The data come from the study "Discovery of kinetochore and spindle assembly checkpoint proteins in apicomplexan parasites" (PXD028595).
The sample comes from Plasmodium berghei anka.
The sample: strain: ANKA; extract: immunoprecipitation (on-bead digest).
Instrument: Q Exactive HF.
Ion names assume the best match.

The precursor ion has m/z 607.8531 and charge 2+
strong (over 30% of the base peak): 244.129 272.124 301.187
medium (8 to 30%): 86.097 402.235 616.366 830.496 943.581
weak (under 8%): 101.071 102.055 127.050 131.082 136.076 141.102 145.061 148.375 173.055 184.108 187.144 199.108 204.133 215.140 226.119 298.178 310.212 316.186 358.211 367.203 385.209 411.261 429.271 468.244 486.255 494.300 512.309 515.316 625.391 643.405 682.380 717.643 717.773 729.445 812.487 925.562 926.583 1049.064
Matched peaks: nothing assigned
Proposed peptide: unassigned
Measured neutral mass: 1213.692 Da